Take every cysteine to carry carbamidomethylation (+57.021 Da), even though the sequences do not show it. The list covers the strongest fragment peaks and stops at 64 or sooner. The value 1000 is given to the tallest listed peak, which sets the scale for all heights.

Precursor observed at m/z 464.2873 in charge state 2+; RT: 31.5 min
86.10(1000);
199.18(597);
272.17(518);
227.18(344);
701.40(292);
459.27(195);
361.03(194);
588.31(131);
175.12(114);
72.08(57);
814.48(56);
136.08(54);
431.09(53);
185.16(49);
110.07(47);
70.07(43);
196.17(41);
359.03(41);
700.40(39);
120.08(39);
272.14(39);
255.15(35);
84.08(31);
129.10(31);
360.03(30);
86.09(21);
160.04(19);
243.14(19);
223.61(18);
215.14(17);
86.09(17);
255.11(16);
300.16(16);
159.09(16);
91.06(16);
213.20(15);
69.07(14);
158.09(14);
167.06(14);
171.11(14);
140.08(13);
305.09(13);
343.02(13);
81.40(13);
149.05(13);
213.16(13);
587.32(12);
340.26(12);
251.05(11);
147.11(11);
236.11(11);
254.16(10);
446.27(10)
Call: ILLEGINR
ID confidence: 98%
Molecular formula: C41H74N12O12
Explained intensity: 64%
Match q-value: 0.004
Protein: Large ribosomal subunit protein uL6m (SMACR_00651, A0A8S8ZWN5)
Measured neutral mass: 926.560 Da
Order not shown by the fragments: G5-N7
Peak annotations:
  86.10 L/I immonium
  158.09 y_1-NH3
  171.11 int(GI)
  175.12 y_1
  199.18 a_2
  215.14 int(LE-CO)
  227.18 b_2
  243.14 int(LE)
  272.14 y_2-NH3
  300.16 int(LEG)
  340.26 b_3
  459.27 y_4
  588.31 y_5
  701.40 y_6
  814.48 y_7

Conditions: The sample was prepared from Sordaria macrospora. Conditions of this sample: genotype: wild type; medium: SWG medium. Proteins were subjected to digestion with trypsin. MS/MS on Q Exactive HF, fragmentation by HCD.